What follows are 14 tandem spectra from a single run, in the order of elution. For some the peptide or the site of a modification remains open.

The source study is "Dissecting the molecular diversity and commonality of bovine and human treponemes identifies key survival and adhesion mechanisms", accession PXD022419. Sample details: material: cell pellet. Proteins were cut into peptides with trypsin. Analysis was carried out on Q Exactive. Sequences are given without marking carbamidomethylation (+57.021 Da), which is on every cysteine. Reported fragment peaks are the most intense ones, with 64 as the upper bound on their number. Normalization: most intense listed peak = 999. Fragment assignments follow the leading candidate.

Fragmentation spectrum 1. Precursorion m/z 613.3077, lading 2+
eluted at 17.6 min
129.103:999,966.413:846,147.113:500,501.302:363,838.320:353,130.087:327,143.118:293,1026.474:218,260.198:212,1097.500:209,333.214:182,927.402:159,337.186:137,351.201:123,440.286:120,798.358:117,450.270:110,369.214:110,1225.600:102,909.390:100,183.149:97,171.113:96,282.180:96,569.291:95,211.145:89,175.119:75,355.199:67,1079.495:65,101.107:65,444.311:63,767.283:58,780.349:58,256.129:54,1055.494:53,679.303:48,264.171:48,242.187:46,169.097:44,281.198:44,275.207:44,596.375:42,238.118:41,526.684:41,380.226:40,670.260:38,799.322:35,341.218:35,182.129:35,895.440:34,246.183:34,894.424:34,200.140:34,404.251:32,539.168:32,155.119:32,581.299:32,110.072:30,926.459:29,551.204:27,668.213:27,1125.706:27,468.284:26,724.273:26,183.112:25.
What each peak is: 147.11: y1 +K | 260.20: y2 +I | 798.36: y8 | 927.40: y9 +E | 1026.47: y10 +V | 1097.50: y11 +A | 200.14: b2 +KA | 679.30: b7 | 780.35: b8 +T | 966.41: b10 +AD | 1079.50: b11 +I | 129.10: y1-H2O | 130.09: y1-NH3 | 242.19: y2-H2O | 909.39: y9-H2O | 182.13: b2-H2O | 183.11: b2-NH3 | 281.20: b3-H2O | 282.18: b3-NH3 | 101.11: a1 | 1225.60: parent | 143.12: int(AV-CO) | 171.11: int(AV)
Peptide: KAVEGGDTADIK with a sodium ion in place of a proton (+21.982 Da); the site is not settled
Chance of being right: 0.90
Precursor neutral mass: 1224.601 Da

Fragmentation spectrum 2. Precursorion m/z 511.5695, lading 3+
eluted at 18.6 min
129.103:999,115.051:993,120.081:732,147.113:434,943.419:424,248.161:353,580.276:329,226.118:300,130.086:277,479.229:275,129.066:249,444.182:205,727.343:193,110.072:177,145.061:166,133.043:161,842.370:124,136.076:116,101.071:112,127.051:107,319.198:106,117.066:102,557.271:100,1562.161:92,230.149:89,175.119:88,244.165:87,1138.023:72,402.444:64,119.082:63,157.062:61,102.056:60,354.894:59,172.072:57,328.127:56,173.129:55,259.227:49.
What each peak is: 147.11: y1 +K | 248.16: y2 +T | 319.20: y3 +A | 479.23: y4 +C | 580.28: y5 +T | 727.34: y6 +F | 842.37: y7 +D | 943.42: y8 +T | 115.05: b2 +GG | 172.07: b3 +G | 129.10: y1-H2O | 130.09: y1-NH3 | 230.15: y2-H2O | 328.13: b5-H2O | 117.07: int(GS-CO) | 127.05: int(GS-H2O) | 145.06: int(GS) | 120.08: immonium F | 133.04: immonium C(cam)
Peptide: GGGSSNKTDFTCATK isolated at M+2
Chance of being right: 0.99
Modified residues: only the fixed ones
Molecular formula: C61H99N19O25S
Precursor neutral mass: 1531.687 Da (M+2 peak)

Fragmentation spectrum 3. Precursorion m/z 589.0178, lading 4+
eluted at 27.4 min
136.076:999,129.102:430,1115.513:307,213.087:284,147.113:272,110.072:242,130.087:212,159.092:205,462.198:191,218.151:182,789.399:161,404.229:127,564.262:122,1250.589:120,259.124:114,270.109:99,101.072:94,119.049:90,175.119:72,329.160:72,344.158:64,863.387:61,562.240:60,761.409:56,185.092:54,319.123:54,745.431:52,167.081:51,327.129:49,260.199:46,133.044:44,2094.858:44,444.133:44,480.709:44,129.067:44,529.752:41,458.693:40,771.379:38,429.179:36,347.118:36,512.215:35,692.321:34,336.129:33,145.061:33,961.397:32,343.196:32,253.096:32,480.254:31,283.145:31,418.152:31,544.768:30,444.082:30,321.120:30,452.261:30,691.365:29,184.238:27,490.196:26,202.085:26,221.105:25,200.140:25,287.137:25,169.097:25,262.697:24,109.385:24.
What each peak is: 147.11: y1 +K | 218.15: y2 +A | 404.23: y3 +W | 564.26: y4 +C | 692.32: y5 +Q | 863.39: y7 +GN | 343.20: b3 +KVD | 480.25: b4 +H | 789.40: b7 +THA | 529.75: b10++ +PN(+0.98)G | 1115.51: b11 +G | 129.10: y1-H2O | 130.09: y1-NH3 | 200.14: y2-H2O | 961.40: y8-NH3 | 480.71: y8-H2O++ | 771.38: b7-H2O | 452.26: a4 | 761.41: a7 | 169.10: int(AP) | 185.09: int(PN(+0.98)-CO) | 213.09: int(PN(+0.98)) | 270.11: int(PN(+0.98)G) | 319.12: int(CW-CO) | 327.13: int(PN(+0.98)GG) | 347.12: int(CW) | 418.15: int(CWA) | 490.20: int(PN(+0.98)GGY) | 101.07: immonium Q | 110.07: immonium H | 133.04: immonium C(cam) | 136.08: immonium Y | 159.09: immonium W
Peptide: KVDHTHAPN(+0.98)GGYPDGNQCWAK
Chance of being right: 0.90
Modified residues: deamidation on N9
Molecular formula: C101H145N31O33S
Precursor neutral mass: 2352.042 Da

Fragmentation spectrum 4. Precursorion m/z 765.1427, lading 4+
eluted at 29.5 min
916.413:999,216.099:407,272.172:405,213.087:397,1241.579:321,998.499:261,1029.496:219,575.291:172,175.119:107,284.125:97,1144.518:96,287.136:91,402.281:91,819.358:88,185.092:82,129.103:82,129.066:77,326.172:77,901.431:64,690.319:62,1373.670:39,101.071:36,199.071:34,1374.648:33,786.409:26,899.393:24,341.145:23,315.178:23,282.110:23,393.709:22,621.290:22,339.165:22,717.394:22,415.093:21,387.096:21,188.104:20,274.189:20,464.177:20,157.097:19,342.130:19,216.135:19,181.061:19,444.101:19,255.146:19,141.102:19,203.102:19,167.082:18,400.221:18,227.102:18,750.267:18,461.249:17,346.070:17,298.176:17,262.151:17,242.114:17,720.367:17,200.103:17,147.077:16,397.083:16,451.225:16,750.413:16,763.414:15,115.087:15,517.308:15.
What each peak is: 175.12: y1 +R | 262.15: y2 +S | 720.37: y7 | 1373.67: y13 | 400.22: b4 | 315.18: y3-H2O | 1029.50: y10-H2O | 101.07: immonium Q
Peptide: ITNAQSALQAQASPSSKPQTAQQTNTAASR isolated at M+1
Chance of being right: 0.50
Precursor neutral mass: 3056.542 Da (M+1 peak)

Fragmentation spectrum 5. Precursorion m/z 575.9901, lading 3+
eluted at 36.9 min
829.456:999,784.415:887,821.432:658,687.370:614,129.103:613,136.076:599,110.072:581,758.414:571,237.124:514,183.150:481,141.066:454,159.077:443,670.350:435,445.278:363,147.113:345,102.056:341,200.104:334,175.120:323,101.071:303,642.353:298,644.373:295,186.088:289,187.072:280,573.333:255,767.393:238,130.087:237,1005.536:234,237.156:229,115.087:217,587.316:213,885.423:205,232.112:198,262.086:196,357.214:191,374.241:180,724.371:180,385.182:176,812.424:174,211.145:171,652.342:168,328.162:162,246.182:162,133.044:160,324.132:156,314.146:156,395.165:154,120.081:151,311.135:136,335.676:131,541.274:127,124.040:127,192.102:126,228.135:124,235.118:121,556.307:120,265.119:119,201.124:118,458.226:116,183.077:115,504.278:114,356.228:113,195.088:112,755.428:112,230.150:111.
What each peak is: 147.11: y1 +K | 246.18: y2 +V | 374.24: y3 +Q | 445.28: y4 +A | 644.37: y6 +AQ | 758.41: y7 +N | 829.46: y8 +A | 230.15: b2 +SK(+14.02) | 687.37: b6 | 784.42: b7 +P | 129.10: y1-H2O | 130.09: y1-NH3 | 356.23: y3-H2O | 357.21: y3-NH3 | 812.42: y8-NH3 | 335.68: b6-NH3++ | 767.39: b7-NH3 | 314.15: int(NAQ) | 328.16: int(QAQ) | 385.18: int(ANAQ) | 458.23: int(ETLN) | 101.07: immonium Q | 102.06: immonium E
Peptide: SK(+14.02)ETLNPLANAQAQVK
Chance of being right: 0.65
Other candidates: SKE(+14.02)TLNPLANAQAQVK, probability 0.20
Positional isomers that this scan does not fully resolve.
Precursor neutral mass: 1724.948 Da

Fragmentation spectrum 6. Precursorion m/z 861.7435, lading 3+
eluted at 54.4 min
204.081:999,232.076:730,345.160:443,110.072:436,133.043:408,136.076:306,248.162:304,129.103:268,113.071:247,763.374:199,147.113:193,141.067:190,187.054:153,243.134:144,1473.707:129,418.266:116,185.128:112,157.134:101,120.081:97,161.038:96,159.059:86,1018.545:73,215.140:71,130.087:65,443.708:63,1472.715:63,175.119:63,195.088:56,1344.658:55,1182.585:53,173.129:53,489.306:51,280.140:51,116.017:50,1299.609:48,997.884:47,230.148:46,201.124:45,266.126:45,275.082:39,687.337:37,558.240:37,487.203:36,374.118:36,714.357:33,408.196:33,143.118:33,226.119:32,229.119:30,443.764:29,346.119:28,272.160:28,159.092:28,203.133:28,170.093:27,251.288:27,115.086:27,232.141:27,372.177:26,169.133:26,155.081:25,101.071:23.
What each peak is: 147.11: y1 +K | 248.16: y2 +T | 418.27: y4 +GI | 489.31: y5 +A | 763.37: y7 +CN | 1018.55: y10 +GVV | 1344.66: y12 +YY | 1472.72: y14 +GA | 232.08: b2 +CA | 345.16: b3 +L | 129.10: y1-H2O | 130.09: y1-NH3 | 230.15: y2-H2O | 201.12: y4-NH3++ | 133.04: a1 | 204.08: a2 | 157.13: int(AL-CO) | 185.13: int(AL) | 195.09: int(HG) | 215.14: int(IT) | 229.12: int(DI) | 243.13: int(LE) | 266.13: int(AHG) | 272.16: int(GIT) | 275.08: int(CN) | 280.14: int(AAH) | 346.12: int(CNA) | 372.18: int(LEE) | 374.12: int(EED) | 487.20: int(LEED) | 110.07: immonium H | 136.08: immonium Y | 1473.71: y14 isotope
Peptide: CALEEDIAAHGAYYGVVCNAGITK isolated at M+1
Chance of being right: 0.90
Modified residues: only the fixed ones
Molecular formula: C111H172N30O37S2
Precursor neutral mass: 2582.209 Da (M+1 peak)

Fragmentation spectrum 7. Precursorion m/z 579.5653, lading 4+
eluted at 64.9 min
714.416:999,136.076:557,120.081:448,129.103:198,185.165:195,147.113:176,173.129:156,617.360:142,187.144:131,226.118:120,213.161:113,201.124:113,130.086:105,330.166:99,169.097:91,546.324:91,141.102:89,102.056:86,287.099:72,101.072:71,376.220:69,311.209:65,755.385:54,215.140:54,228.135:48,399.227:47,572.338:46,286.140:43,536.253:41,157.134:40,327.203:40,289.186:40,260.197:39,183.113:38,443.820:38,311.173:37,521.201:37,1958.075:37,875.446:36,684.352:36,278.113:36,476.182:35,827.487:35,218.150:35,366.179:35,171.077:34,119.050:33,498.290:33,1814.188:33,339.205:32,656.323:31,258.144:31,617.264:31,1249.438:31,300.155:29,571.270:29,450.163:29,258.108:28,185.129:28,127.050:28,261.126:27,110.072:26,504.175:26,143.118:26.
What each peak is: 147.11: y1 +K | 218.15: y2 +A | 289.19: y3 +A | 376.22: y4 +S | 546.32: y6 +GL | 617.36: y7 +A | 714.42: y8 +P | 827.49: y9 +I | 213.16: b2 +VL | 399.23: b4 +AD | 498.29: b5 +V | 684.35: b7 +EG | 755.39: b8 +A | 129.10: y1-H2O | 130.09: y1-NH3 | 201.12: y2-NH3 | 185.17: a2 | 141.10: int(PA-CO) | 157.13: int(LA-CO) | 169.10: int(PA) | 185.13: int(LA) | 226.12: int(PAG) | 228.14: int(GAV) | 258.11: int(EGA) | 258.14: int(GLS) | 278.11: int(NY) | 286.14: int(ADV) | 287.10: int(N(+0.98)GN) | 300.16: int(LAD) | 339.21: int(IPAG) | 450.16: int(N(+0.98)GNY) | 102.06: immonium E | 136.08: immonium Y
Peptide: VLADVEGAVIN(+0.98)GNYAIPAGLSAAK isolated at M+1
Chance of being right: 0.75
Other candidates: VLADVEGAVINGN(+0.98)YAIPAGLSAAK isolated at M+1, probability 0.15
Precursor neutral mass: 2314.232 Da (M+1 peak)

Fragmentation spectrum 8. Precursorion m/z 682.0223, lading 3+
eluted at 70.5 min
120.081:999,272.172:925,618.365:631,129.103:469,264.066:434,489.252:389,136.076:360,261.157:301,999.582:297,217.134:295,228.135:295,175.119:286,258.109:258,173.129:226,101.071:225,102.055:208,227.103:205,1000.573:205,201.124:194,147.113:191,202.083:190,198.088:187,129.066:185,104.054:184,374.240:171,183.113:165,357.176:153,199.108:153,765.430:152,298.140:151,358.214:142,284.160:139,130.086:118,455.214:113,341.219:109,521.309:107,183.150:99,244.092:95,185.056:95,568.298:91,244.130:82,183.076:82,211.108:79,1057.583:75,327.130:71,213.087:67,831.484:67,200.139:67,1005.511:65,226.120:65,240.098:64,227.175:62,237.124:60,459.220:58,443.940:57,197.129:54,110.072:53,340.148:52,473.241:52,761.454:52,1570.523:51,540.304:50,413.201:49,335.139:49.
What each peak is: 147.11: y1 +K | 261.16: y2 +N | 374.24: y3 +L | 521.31: y4 +F | 618.37: y5 +P | 765.43: y6 +F | 228.14: b2 +LN | 357.18: b3 +E | 129.10: y1-H2O | 130.09: y1-NH3 | 244.13: y2-NH3 | 1005.51: y8-NH3 | 211.11: b2-NH3 | 340.15: b3-NH3 | 200.14: a2 | 358.21: int(PFL) | 101.07: immonium Q | 102.06: immonium E | 120.08: immonium F | 136.08: immonium Y
Peptide: LNETYSLTVQEFPFLNK isolated at M+1
Chance of being right: 0.99
Modified residues: none
Molecular formula: C95H143N21O29
Precursor neutral mass: 2043.045 Da (M+1 peak)

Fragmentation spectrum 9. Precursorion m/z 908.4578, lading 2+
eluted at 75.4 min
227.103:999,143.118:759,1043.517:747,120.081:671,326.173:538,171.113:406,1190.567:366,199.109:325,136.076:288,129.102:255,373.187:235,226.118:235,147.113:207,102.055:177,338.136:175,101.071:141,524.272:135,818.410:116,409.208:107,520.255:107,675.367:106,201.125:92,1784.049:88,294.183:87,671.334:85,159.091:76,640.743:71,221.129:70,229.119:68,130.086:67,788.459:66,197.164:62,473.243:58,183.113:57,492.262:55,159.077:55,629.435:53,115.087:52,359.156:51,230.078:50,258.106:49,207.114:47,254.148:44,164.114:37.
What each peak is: 147.11: y1 +K | 294.18: y2 +F | 524.27: y4 +TE | 671.33: y5 +F | 818.41: y6 +F | 1043.52: y8 +PQ | 171.11: b2 +AV | 129.10: y1-H2O | 130.09: y1-NH3 | 143.12: a2 | 199.11: int(EP-CO) | 201.13: int(VE-CO) | 226.12: int(PQ) | 227.10: int(EP) | 229.12: int(VE) | 326.17: int(VEP) | 373.19: int(FPQ) | 473.24: int(PEVF) | 520.26: int(FPQF) | 101.07: immonium Q | 102.06: immonium E | 120.08: immonium F
Peptide: AVEPEVFPQFFTEFK isolated at M+1
Chance of being right: 0.99
Modified residues: none
Molecular formula: C89H123N17O24
Precursor neutral mass: 1814.901 Da (M+1 peak)

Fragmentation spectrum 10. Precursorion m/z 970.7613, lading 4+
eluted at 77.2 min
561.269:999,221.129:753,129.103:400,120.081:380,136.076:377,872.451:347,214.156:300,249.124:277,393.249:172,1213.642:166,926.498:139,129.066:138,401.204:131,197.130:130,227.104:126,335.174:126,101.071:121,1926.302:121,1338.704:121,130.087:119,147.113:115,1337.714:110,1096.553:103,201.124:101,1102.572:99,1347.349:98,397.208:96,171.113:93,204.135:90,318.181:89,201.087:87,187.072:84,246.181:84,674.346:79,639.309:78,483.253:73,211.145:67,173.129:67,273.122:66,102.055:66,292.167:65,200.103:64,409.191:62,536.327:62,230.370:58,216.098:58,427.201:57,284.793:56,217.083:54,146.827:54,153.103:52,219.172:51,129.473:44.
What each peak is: 147.11: y1 +K | 204.14: y2 +G | 335.17: y3 +M | 561.27: y5 +PE | 674.35: y6 +I | 872.45: y8 +PT | 1337.71: b12 | 129.10: y1-H2O | 130.09: y1-NH3 | 1213.64: b23-H2O++ | 101.07: a1 | 214.16: a2 | 427.20: int(TPMP) | 483.25: int(PLSQG) | 102.06: immonium E | 136.08: immonium Y
Peptide: QIPPRSDITITDPLSQGILAQAQYATPMPTIPEMGK isolated at M+1
Chance of being right: 0.60
Precursor neutral mass: 3879.016 Da (M+1 peak)

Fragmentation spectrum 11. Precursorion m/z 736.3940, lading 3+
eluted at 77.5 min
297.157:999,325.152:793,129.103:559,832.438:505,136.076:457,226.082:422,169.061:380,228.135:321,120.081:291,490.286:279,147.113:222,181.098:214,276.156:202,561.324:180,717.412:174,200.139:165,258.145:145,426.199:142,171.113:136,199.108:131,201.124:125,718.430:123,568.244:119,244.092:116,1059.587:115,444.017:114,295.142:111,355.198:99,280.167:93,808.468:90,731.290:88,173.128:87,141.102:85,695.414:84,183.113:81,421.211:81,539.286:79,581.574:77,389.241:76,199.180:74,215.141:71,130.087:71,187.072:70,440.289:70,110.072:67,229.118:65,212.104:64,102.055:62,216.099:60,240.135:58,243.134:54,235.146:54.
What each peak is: 147.11: y1 +K | 276.16: y2 +E | 389.24: y3 +I | 490.29: y4 +T | 561.32: y5 +A | 717.41: y7 +GV | 832.44: y8 +D | 1059.59: y10 +NI | 169.06: b2 +AN(-17.03) | 226.08: b3 +G | 325.15: b4 +V | 568.24: b6 +EN | 129.10: y1-H2O | 130.09: y1-NH3 | 258.15: y2-H2O | 297.16: a4 | 228.14: int(GVA) | 355.20: int(PTVG) | 102.06: immonium E
Peptide: AN(-17.03)GVENPTVGLLNIDGVATIEK
Chance of being right: 0.75
Precursor neutral mass: 2206.160 Da

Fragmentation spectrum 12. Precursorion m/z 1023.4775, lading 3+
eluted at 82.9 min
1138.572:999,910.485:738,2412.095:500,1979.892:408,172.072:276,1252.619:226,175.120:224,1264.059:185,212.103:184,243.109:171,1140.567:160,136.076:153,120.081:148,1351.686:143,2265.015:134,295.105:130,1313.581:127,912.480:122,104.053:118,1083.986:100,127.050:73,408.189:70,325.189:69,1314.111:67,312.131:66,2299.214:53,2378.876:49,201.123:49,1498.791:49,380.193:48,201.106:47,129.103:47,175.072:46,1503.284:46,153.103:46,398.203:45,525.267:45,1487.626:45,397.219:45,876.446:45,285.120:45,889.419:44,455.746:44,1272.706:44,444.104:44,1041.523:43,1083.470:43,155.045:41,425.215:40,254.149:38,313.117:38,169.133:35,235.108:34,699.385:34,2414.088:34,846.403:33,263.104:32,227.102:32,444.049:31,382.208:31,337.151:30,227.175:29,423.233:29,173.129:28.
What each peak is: 175.12: y1 +R | 423.23: y3 +FT | 699.39: y5 +LY | 910.49: y7 +PN | 455.75: y7++ | 1041.52: y8 +M | 1138.57: y9 +P | 1252.62: y10 +N | 1351.69: y11 +V | 1979.89: y17 | 1083.47: y19++ +AD | 2265.02: y20 +V | 2412.10: y21 +F | 1264.06: y22++ +D | 172.07: b2 +GN | 243.11: b3 +A | 1313.58: b13 | 1487.63: b15 +SS | 155.05: b2-NH3 | 312.13: b4-H2O | 313.12: b4-NH3 | 425.22: b5-H2O | 525.27: b6-NH3 | 173.13: int(SL-CO) | 175.07: int(SS) | 201.12: int(SL) | 212.10: int(NP) | 235.11: int(DF-CO) | 263.10: int(DF) | 325.19: int(PNL) | 104.05: immonium M | 120.08: immonium F | 136.08: immonium Y
Peptide: GNASLVDFVADSDSSMVVNPMPNLYFTR with a sodium ion in place of a proton (+21.982 Da); the site is not settled
Chance of being right: 0.90
Precursor neutral mass: 3067.411 Da

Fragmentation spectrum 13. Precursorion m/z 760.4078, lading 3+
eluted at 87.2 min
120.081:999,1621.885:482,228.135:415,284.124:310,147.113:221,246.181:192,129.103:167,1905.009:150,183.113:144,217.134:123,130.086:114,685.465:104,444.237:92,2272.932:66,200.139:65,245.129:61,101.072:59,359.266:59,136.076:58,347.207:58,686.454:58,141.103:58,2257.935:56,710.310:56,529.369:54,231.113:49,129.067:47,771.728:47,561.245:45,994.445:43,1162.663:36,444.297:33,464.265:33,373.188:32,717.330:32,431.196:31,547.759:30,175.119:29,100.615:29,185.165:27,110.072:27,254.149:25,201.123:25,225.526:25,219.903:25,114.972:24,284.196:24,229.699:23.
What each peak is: 147.11: y1 +K | 246.18: y2 +V | 359.27: y3 +L | 529.37: y5 +GL | 685.47: y7 +GV | 1162.66: y11 | 1621.89: y15 | 1905.01: y18 +PAD | 129.07: b2 +AG | 228.14: b3 +V | 129.10: y1-H2O | 130.09: y1-NH3 | 101.07: a2 | 200.14: a3 | 183.11: int(SL-H2O) | 201.12: int(SL) | 217.13: int(FP-CO) | 245.13: int(FP) | 284.12: int(PAD) | 284.20: int(GLL) | 373.19: int(PFQ) | 431.20: int(FPAD) | 710.31: int(PFQSLD(+21.98)) | 120.08: immonium F
Peptide: AGVFPADPFQSLDQVGVGLLVK and a sodium ion in place of a proton (+21.982 Da), position not fixed by the fragments
Chance of being right: 0.40
Precursor neutral mass: 2278.202 Da

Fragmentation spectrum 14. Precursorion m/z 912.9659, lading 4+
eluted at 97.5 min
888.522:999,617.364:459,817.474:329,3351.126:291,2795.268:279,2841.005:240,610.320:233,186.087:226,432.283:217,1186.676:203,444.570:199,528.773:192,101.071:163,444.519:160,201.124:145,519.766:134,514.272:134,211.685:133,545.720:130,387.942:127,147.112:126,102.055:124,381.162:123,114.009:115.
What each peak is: 147.11: y1 +K | 432.28: y4 +TLA | 617.36: y6 +GQ | 817.47: y8 +SI | 888.52: y9 +A | 1186.68: y12 +ANI | 514.27: b5 | 201.12: y2-NH3 | 610.32: b6-NH3 | 101.07: a1 | 186.09: int(AN) | 102.06: immonium E
Peptide: QLNTGIETQAASVAQ(+0.98)SSSSIEEMVANIASIGQTLAK
Chance of being right: 0.20
Other candidates: QLN(+0.98)TGIETQAASVAQSSSSIEEMVANIASIGQTLAK, probability 0.15; QLNTGIETQAASVAQSSSSIEEMVANIASIGQTLAK isolated at M+1, probability 0.10; Q(+0.98)LNTGIETQAASVAQSSSSIEEMVANIASIGQTLAK, probability 0.05
A deamidated peptide is hard to tell from a heavier isotope of the unmodified one.
Precursor neutral mass: 3647.834 Da